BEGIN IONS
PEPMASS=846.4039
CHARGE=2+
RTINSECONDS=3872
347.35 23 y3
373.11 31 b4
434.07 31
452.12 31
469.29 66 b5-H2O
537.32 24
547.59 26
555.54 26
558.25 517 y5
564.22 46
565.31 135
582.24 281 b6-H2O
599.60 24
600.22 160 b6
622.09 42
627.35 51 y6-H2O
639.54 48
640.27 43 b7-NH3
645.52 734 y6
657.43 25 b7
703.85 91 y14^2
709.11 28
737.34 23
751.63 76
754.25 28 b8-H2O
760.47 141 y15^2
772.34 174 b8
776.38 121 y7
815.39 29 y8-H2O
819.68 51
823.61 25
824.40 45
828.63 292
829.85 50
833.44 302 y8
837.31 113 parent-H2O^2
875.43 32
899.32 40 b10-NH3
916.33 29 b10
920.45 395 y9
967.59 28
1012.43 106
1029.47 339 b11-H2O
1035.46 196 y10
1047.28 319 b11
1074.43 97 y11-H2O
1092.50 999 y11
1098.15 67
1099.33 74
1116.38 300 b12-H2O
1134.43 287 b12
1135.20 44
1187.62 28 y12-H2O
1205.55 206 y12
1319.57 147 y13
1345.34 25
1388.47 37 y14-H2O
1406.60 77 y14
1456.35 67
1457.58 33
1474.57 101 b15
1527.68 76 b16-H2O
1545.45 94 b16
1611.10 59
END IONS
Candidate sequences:
1. ATLSNLGDSGMSPNEAK: fairly high
Modified residues: none
Explained intensity: 81%
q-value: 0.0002
Protein: Aciniform spidroin 1A variant 1 (AcSp1A1, A0A8X6WHC4)
Protein positions: 6756-6772
Measured neutral mass: 1690.793 Da
Order not shown by the fragments: A1-T2, P13-N14

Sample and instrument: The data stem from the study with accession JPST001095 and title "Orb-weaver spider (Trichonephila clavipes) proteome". The material is from Trichonephila clavipes. Sample conditions: material: dragline silk. Protease for the digest: trypsin. Source instrument: LTQ Orbitrap. Fragments were measured at unit resolution, so match them within 0.5 m/z.